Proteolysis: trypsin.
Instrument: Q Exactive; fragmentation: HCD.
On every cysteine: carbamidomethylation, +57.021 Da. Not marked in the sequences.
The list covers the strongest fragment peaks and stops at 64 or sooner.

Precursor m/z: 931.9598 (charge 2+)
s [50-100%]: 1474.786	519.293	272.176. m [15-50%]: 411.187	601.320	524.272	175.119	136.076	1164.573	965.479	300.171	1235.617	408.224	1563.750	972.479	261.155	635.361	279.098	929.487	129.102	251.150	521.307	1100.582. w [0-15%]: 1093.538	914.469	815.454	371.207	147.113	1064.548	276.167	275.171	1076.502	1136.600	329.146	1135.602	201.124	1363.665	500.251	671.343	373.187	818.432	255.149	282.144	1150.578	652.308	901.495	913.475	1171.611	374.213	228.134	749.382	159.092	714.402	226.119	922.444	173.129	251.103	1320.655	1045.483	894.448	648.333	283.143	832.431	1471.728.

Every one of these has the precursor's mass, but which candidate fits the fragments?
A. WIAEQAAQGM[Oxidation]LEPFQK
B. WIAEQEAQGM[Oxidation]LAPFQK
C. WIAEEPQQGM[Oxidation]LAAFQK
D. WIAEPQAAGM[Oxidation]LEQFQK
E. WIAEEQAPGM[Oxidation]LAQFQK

Pick A, WIAEQAAQGM[Oxidation]LEPFQK. Compare the matched b and y ions: 13 for A, 9 for B, 7 for C, 7 for D and 7 for E.

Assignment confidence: 99%
Ion assignments:
129.102 → y(1)-H2O
147.113 → y(1)
159.092 → imm(W)
272.176 → a(2)
275.171 → y(2)
300.171 → b(2)
329.146 → int AEQ
371.207 → b(3)
373.187 → int PFQ
500.251 → b(4)
519.293 → y(4)
648.333 → y(5)
965.479 → y(8)
1076.502 → y(9)-NH3
1093.538 → y(9)
1164.573 → y(10)
1171.611 → y(11)-CH4SO
1235.617 → y(11)
1363.665 → y(12)
1563.750 → y(14)